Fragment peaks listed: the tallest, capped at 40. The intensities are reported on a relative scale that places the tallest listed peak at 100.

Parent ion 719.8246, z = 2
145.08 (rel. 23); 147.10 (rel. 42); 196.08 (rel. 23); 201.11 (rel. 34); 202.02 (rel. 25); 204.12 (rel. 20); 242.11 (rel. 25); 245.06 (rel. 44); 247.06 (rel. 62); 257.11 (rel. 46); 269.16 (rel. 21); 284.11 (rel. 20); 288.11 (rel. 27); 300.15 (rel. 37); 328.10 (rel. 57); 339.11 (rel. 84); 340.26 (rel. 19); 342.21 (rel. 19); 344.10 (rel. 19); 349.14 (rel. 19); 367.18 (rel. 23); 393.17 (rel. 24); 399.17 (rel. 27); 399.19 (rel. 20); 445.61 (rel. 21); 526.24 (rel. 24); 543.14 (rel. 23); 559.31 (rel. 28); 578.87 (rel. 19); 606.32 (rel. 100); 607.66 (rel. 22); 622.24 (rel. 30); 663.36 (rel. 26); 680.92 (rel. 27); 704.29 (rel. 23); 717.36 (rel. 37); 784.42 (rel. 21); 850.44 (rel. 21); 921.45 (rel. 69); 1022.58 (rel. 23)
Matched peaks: 606.32 is y6, 921.45 is y8, 704.29 is b6, 717.36 is y7-H2O
Candidate: TADETWEPFASGK - 90%
PTMs: none | Chemical formula: C64H91N15O23 | Mass error: -4.6 ppm | Cleavages seen: 3 of 12 | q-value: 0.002 | Residues whose order the peaks leave open: T1-T5, P8-K13

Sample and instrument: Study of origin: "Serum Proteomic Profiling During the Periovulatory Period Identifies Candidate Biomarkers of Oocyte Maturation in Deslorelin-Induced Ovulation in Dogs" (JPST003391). Proteins were proteolysed with trypsin.